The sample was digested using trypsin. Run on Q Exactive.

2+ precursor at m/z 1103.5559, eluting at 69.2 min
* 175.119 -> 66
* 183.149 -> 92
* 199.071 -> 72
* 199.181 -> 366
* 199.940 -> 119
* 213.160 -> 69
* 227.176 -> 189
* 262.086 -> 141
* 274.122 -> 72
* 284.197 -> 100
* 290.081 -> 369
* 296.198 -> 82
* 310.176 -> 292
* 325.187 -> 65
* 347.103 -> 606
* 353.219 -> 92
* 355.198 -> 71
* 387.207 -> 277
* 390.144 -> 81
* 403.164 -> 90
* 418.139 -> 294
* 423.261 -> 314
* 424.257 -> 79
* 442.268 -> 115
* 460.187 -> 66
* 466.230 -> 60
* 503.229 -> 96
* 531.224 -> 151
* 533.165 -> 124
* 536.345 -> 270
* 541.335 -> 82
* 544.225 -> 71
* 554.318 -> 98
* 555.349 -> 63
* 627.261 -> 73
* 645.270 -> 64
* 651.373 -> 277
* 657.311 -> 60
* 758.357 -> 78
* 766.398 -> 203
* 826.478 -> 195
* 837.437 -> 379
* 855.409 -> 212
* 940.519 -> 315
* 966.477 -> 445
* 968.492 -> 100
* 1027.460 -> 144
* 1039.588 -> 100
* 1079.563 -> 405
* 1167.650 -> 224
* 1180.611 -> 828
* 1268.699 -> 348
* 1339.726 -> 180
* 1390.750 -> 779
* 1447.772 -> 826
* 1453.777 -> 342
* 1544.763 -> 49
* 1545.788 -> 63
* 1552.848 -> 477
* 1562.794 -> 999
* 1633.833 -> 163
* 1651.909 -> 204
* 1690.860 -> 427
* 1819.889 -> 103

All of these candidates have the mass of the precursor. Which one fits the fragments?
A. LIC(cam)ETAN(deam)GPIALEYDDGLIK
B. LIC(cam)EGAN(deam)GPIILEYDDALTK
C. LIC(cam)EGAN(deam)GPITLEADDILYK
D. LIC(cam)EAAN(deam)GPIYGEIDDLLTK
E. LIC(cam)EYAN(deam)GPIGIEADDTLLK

C, i.e. LIC(cam)EGAN(deam)GPITLEADDILYK. Matches (b and y ions) = 4 for A, 10 for B, 17 for C, 4 for D and 4 for E.

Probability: 0.99
Interpreted peaks: a2+ (199.18); b2+ (227.18); internal C(cam)E-CO (262.09); internal IC(cam) (274.12); internal C(cam)E (290.08); y2+ (310.18); internal C(cam)EG (347.10); b3+ (387.21); internal IC(cam)E (403.16); internal C(cam)EGA (418.14); y3+ (423.26); internal IC(cam)EG (460.19); y4+ (536.35); internal PITLE (554.32); y5+ (651.37); y6+ (766.40); y7+ (837.44); y8+ (966.48); y9+ (1079.56); y10+ (1180.61); y12+ (1390.75); y13+ (1447.77); y14+ (1562.79); y15+ (1633.83); y16+ (1690.86); y17+ (1819.89)